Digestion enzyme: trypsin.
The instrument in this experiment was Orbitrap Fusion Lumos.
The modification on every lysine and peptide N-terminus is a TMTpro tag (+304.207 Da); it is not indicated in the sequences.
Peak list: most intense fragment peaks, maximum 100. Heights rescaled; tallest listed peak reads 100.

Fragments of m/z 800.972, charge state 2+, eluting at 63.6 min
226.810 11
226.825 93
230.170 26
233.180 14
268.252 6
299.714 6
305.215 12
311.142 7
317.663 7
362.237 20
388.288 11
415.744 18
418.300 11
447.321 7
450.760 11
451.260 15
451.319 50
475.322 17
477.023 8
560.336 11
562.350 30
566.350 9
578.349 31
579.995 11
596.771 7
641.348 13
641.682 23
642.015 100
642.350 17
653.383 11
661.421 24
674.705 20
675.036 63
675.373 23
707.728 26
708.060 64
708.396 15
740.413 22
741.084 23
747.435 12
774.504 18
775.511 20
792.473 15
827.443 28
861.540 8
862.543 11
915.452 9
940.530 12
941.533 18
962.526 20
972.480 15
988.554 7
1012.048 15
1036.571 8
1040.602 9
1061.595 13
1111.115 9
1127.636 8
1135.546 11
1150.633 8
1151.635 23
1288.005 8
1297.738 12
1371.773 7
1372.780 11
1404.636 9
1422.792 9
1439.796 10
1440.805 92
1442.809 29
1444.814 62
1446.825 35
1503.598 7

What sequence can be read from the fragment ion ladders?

With m/z 800.972 and charge 2+, the precursor has a neutral mass of 1599.929 Da.

From a start of water plus a proton (19.018), the y ions read from the C-terminal end:
y1 451.319: +432.301 = K(+304.21)
y2 566.350: +115.031 = D
y3 653.383: +87.033 = S
y4 740.413: +87.030 = S
y5 827.443: +87.030 = S
y6 940.530: +113.087 = L/I
What remains between the final y ion and the whole peptide (MH+)? 660.41 = an unassigned stretch

b series, read from the N-terminus, starting from a proton (1.007):
b1 362.237: +361.230 = G with the terminal +304.21
b2 475.322: +113.085 = L/I
b3 562.350: +87.028 = S
b4 661.421: +99.071 = V
b5 774.504: +113.083 = L/I
b6 861.540: +87.036 = S
b? 1150.633: +289.093 = a gap consistent with C + W
From the last b ion to the whole peptide (MH+, less water): 432.29 = K(+304.21)

With a calculated mass of 1599.933 Da, GLSVLSSSDK is the matched peptide. The mass differences alone cannot distinguish L from I.

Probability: 99%
Annotated peaks:
451.32 → y1
562.35 → b3
827.44 → y5
661.42 → b4
740.41 → y4
362.24 → b1
774.50 → b5
475.32 → b2
305.22 → cleaved tag
940.53 → y6
653.38 → y3
566.35 → y2
1150.63 → b9
861.54 → b6
447.32 → a2